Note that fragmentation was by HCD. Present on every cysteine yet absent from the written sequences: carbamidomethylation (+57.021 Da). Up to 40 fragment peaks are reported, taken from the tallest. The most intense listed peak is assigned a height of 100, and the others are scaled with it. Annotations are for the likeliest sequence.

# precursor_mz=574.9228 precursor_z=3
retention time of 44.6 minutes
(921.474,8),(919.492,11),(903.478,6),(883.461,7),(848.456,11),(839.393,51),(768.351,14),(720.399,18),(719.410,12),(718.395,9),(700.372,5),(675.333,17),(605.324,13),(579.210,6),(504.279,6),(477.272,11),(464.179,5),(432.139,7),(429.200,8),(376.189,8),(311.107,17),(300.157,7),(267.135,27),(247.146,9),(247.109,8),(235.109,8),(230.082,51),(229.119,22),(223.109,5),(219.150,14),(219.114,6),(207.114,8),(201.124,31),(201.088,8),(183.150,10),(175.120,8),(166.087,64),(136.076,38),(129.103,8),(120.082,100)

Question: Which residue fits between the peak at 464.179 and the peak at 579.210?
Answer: They sit 115.031 apart, and that matches aspartate (D) (residue mass 115.027).

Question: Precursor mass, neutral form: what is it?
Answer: 1721.747 Da, found by subtracting 1.00728 from the m/z and multiplying the difference by 3.

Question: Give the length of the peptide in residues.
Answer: 15 residues in total.

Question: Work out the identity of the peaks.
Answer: y1 at 166.09, y2 at 267.14, y4 at 477.27, y6 at 720.40, y7 at 883.46, b2 at 235.11, b4 at 464.18, b5 at 579.21, a2 at 207.11, int SNDD at 432.14, immonium F at 120.08, immonium Y at 136.08

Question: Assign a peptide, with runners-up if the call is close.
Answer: FSNDDSSSYDKPITF, 0.99